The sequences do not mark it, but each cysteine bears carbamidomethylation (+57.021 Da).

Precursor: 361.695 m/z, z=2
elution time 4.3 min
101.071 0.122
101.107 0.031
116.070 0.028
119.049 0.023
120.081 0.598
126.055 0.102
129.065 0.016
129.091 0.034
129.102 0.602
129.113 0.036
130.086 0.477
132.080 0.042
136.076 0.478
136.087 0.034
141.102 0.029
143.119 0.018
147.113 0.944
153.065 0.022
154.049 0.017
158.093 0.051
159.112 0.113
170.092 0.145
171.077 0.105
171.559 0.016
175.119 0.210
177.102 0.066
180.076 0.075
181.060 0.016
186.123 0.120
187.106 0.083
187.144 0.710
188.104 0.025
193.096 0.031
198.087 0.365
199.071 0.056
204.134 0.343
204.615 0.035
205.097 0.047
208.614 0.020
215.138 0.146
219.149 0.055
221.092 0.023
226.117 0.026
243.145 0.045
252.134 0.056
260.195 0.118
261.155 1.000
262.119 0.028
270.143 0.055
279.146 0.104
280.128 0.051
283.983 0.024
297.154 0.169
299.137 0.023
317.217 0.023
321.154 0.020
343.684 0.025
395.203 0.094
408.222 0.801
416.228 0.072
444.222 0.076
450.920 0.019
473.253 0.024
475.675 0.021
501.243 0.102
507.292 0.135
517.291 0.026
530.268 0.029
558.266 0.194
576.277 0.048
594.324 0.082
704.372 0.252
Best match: QSVFGGK, firm
Molecular formula: C32H51N9O10; Calculated mass: 721.3759 Da; Explained intensity: 64%; Observed mass: 721.375 Da
Fragment annotation: {"a1": 101.071, "Imm-K": 101.107, "Imm-F": 120.081, "y1-H2O": 129.102, "y1-NH3": 130.086, "y1": 147.113, "int FG-CO": 177.102, "y2-H2O": 186.123, "y2-NH3": 187.106, "a2": 188.104, "b2-H2O": 198.087, "b2-NH3": 199.071, "y2": 204.134, "y4 2+": 204.615, "int FG": 205.097, "y3-H2O": 243.145, "y3": 261.155, "int FGG": 262.119, "b3-H2O": 297.154, "y4": 408.222, "b4-H2O": 444.222, "b5-H2O": 501.243, "y5": 507.292, "b6-H2O": 558.266, "b6": 576.277, "y6": 594.324}

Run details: Deep-scale proteomes of cell line models used in SARS-CoV-2 research (Calu-3, Caco-2, ACE2-transfected A549, Vero E6) and proteome changes upon viral infection of Vero E6 cells, reanalysed here. The digestion used trypsin. Instrument of acquisition: Orbitrap Fusion Lumos.